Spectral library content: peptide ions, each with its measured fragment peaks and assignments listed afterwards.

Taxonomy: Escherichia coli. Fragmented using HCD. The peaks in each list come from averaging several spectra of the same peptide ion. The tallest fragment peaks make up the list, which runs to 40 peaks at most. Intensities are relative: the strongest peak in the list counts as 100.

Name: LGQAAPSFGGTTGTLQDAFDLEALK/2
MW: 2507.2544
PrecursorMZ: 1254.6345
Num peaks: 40
101.07 51 immonium Q
110.07 30
120.08 52 immonium F
129.10 36 y1-H2O+
130.09 21 y1-NH3+
147.11 41 y1+
157.10 21 internal PS-CO
157.13 21 internal AL-CO
169.10 21 internal AP
171.11 21 b2+
175.12 30
185.09 33 internal PS
185.13 29 internal AL
186.09 43 internal GQ
188.14 25
200.10 29 internal QA
229.12 20 internal DL
257.12 67 internal GQA
260.20 25 y2+
283.14 21
299.17 100 b3+
300.17 22
311.14 22
313.19 22
325.19 52
328.16 27 internal GQAA
331.23 30 y3+
370.21 58 b4+
396.22 57
413.25 32 a5+
441.25 28 b5+
460.27 23 y4+
573.36 48 y5+
688.39 32 y6+
835.45 28 y7+
906.50 20 y8+
1021.52 27 y9+
1162.55 26
1227.58 22
1262.65 28 y11+
How sure: 0.99